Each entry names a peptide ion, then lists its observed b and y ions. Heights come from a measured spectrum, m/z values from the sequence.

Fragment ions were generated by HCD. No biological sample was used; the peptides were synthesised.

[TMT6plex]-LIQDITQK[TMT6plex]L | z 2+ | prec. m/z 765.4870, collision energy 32
343.254 88 b1+
456.338 59 b2+
489.360 26 y2+
537.821 1 y7++
584.397 25 b3+
617.418 17 y3+
699.424 100 b4+
699.940 81 b8++
718.466 37 y4+
812.508 24 b5+
831.550 54 y5+
913.556 10 b6+
946.577 26 y6+
1041.614 9 b7+
1074.636 38 y7+
1187.720 37 y8+

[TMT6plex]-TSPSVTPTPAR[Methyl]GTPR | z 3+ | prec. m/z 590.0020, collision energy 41
175.119 34 y1+
272.172 17 y2+
300.682 3 y5++
331.218 34 b1+
373.219 3 y3+
384.727 11 y7++
418.250 58 b2+
430.241 21 y4+
483.778 14 y9++
534.301 8 y10++
583.836 4 y11++
602.335 100 b4+
627.352 5 y12++
675.878 33 y13++
698.393 3 b12++
701.403 65 b5+
719.394 26 y14++
768.448 5 y7+
797.444 7 b14++
802.451 31 b6+
966.548 9 y9+
1000.551 4 b8+
1067.596 3 y10+

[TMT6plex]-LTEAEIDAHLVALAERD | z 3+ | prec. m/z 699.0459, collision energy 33
290.146 9 y2+
343.254 10 b1+
490.226 11 y4+
512.283 19 y9++
547.801 6 y10++
603.310 18 y5+
605.319 71 b9++
661.861 33 b10++
674.347 57 y6+
711.396 18 b11++
746.914 11 b12++
773.415 100 y7+
803.456 2 b13++
876.942 5 y16++
886.499 80 y8+
1001.535 59 b7+
1023.558 13 y9+
1072.572 80 b8+
1209.622 2 y11+

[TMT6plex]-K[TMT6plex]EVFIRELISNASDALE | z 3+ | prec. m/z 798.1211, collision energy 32
148.060 23 y1+
261.145 35 y2+
294.218 2 b1++
358.739 5 b2++
408.273 5 b3++
587.428 5 b1+
680.921 5 b7++
737.463 7 b8++
794.005 14 b9++
837.521 5 b10++
894.543 14 b11++
930.061 14 b12++
973.577 12 b13++
1031.091 95 b14++
1066.609 100 b15++
1123.151 7 b16++

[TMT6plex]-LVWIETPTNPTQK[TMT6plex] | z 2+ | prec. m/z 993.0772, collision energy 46
343.254 100 b1+
376.276 16 y1+
442.323 69 b2+
504.334 9 y2+
605.382 5 y3+
628.402 33 b3+
702.435 22 y4+
741.486 10 b4+
816.478 3 y5+
870.529 9 b5+
917.525 1 y6+
971.576 2 b6+
1014.578 3 y7+

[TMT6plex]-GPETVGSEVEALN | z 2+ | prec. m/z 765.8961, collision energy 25
133.061 42 y1+
246.145 68 y2+
317.182 16 y3+
446.225 10 y4+
513.287 16 b3+
545.293 6 y5+
614.335 26 b4+
713.403 94 b5+
770.425 32 b6+
857.457 26 b7+
986.499 100 b8+
1085.568 35 b9+
1214.610 32 b10+
1285.647 58 b11+

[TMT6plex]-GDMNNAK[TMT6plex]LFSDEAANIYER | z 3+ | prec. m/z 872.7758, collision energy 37
175.119 100 y1+
287.192 15 b1+
304.162 10 y2+
402.219 90 b2+
467.225 18 y3+
533.259 13 b3+
580.309 13 y4+
595.324 95 b7++
647.302 23 b4+
651.866 49 b8++
694.352 10 y5+
725.400 31 b9++
761.345 26 b5+
765.389 13 y6+
768.916 10 b10++
826.429 62 b11++
832.382 21 b6+
836.426 33 y7+
890.951 23 b12++
892.973 10 y13++
926.469 23 b13++
928.491 8 y14++
961.988 18 b14++
965.469 56 y8+
985.513 8 y15++
1019.009 36 b15++
1042.534 5 y16++
1075.551 8 b16++
1080.496 10 y9+
1108.054 10 y17++
1157.083 3 b17++
1167.528 23 y10+
1221.604 15 b18++
1314.596 26 y11+
1427.680 13 y12+

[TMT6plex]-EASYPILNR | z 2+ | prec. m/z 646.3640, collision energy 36
175.119 36 y1+
289.162 6 y2+
359.213 25 b1+
402.246 11 y3+
430.250 15 b2+
515.330 2 y4+
517.282 40 b3+
612.383 25 y5+
680.345 100 b4+
775.446 9 y6+
777.398 13 b5+
862.478 25 y7+
890.482 31 b6+
933.515 36 y8+
1003.566 7 b7+

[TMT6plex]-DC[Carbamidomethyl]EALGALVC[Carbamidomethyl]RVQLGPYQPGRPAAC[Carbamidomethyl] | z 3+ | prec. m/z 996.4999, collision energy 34
179.048 39 y1+
250.086 30 y2+
321.123 4 y3+
345.197 100 b1+
418.175 60 y4+
505.228 21 b2+
574.277 4 y5+
631.298 5 y6+
634.270 53 b3+
705.307 68 b4+
728.351 65 y7+
737.871 25 b11++
787.405 7 b12++
818.392 38 b5+
835.433 9 y15++
851.434 37 b13++
856.409 9 y8+
875.413 35 b6+
907.976 26 b14++
915.449 13 y16++
936.487 42 b15++
946.450 71 b7+
964.983 9 y17++
1021.525 12 y18++
1057.043 8 y19++
1059.534 48 b8+
1066.545 26 b17++
1085.554 39 y20++
1116.526 46 y10+
1130.574 51 b18++
1142.096 22 y21++
1158.603 28 b9+
1173.547 55 y11+
1177.615 40 y22++
1207.612 12 b20++
1242.136 14 y23++
1286.631 26 y12+
1318.633 7 b10+
1322.151 48 y24++
1513.758 18 y14+

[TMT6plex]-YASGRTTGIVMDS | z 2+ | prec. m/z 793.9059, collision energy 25
221.077 1 y2+
352.117 2 y3+
393.234 4 b1+
451.186 1 y4+
464.271 3 b2+
483.764 1 b7++
512.275 1 b8++
551.303 1 b3+
568.817 5 b9++
618.351 12 b10++
683.871 16 b11++
741.385 100 b12++
1123.541 1 y11+
1136.626 1 b9+
1194.578 2 y12+
1235.695 2 b10+

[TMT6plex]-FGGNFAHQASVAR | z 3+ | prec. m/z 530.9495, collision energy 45
175.119 42 y1+
246.156 6 y2+
345.224 5 y3+
377.239 12 b1+
384.709 4 y7++
432.257 13 y4+
434.260 13 b2+
480.748 3 b7++
491.282 27 b3+
503.294 37 y5+
544.777 3 b8++
605.324 100 b4+
631.352 36 y6+
752.393 38 b5+
768.411 14 y7+
823.430 21 b6+
839.448 5 y8+

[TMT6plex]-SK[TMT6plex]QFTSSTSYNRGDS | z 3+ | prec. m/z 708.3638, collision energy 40
106.050 8 y1+
221.077 9 y2+
317.202 42 b1+
337.734 42 b2++
401.763 100 b3++
434.199 13 y4+
475.297 99 b4++
525.821 76 b5++
548.242 14 y5+
569.337 75 b6++
612.853 47 b7++
663.377 91 b8++
706.893 78 b9++
711.306 26 y6+
788.425 16 b10++
798.338 42 y7+
845.446 43 b11++
899.385 41 y8+
903.945 14 y14++
986.417 46 y9+
1073.449 43 y10+
1174.497 42 y11+
1321.566 18 y12+

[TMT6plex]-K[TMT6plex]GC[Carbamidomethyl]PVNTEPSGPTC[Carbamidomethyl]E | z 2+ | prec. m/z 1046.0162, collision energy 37
308.091 100 y2+
409.139 19 y3+
506.192 62 y4+
563.213 46 y5+
587.428 59 b1+
608.350 35 b7++
644.450 20 b2+
650.245 11 y6+
672.871 79 b8++
721.397 12 b9++
747.298 82 y7+
764.913 10 b10++
793.424 9 b11++
804.480 51 b3+
901.533 6 b4+
1000.601 32 b5+
1114.644 50 b6+
1215.692 21 b7+
1344.735 50 b8+